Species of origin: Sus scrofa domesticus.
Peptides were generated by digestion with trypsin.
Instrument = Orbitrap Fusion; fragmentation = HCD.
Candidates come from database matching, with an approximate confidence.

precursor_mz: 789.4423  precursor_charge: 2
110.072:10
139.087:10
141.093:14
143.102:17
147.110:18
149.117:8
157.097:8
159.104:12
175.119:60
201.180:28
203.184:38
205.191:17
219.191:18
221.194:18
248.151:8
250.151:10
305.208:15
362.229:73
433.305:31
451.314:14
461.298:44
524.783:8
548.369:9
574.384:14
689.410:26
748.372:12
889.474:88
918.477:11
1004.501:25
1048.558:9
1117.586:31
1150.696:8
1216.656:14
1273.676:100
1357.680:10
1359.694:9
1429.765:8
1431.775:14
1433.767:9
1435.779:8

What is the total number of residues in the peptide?
12 residues in total.

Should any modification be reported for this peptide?
Yes - an iTRAQ 8-plex tag on the N-terminus.

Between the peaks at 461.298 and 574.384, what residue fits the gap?
The gap is 113.086, which matches leucine or isoleucine (L/I), residue mass 113.084.

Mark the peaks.
y1 +R = 175.119; y8 = 889.474; y9 +D = 1004.501; y10 +I = 1117.586; y11 +V = 1216.656; b1 +[iTRAQ8plex]-G = 362.229; b2 +V = 461.298; b3 +I = 574.384; b4 +D = 689.410; b8 = 1048.558; a2 = 433.305

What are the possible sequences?
[iTRAQ8plex]-GVIDTGNSLIER
Confidence: very strong

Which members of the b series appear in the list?
b1, b2, b3, b4 and b8.

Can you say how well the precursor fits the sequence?
By calculation the m/z is 789.4436, which means an error of -1.7 ppm.

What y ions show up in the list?
y1, y8, y9, y10 and y11.